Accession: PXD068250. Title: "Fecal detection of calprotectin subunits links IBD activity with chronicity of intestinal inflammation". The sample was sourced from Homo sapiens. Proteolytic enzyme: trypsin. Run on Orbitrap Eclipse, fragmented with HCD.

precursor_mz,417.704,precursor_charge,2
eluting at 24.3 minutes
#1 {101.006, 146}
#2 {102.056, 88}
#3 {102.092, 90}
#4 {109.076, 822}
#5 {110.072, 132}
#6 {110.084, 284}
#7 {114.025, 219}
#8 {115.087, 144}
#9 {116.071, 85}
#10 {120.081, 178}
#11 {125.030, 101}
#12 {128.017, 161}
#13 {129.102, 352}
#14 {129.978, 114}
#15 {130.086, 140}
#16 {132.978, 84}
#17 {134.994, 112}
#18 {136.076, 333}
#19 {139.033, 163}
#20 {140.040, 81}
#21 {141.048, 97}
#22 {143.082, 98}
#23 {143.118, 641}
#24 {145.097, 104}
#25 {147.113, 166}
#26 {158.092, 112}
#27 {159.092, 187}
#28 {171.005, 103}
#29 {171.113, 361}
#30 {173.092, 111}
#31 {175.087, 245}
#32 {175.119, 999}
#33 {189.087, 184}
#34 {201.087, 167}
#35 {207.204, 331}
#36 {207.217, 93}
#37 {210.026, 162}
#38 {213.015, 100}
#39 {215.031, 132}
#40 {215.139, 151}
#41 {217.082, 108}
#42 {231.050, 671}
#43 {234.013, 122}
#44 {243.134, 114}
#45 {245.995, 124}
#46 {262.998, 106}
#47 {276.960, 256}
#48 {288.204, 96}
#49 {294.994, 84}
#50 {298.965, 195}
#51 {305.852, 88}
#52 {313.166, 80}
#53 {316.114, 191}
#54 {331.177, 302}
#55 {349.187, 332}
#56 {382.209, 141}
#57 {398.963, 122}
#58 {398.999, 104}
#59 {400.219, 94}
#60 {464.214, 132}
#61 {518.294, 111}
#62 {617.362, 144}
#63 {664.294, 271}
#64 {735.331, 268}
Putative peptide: VAAEDW[Oxidation]K
ID confidence: probable
Alternatives: none in contention
Modifications: oxidation on W6 | Share of listed intensity explained: 26% | Bonds covered: 5 of 6 | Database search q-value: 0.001 | Precursor neutral mass: 833.393 Da | Stretches of unproven order: A3-E4
Annotated peaks: 102.06: Imm-E; 129.10: y1-H2O; 130.09: y1-NH3; 143.12: a2; 147.11: y1; 159.09: Imm-W; 171.11: b2; 331.18: y2-H2O; 349.19: y2; 464.21: y3; 664.29: y5; 735.33: y6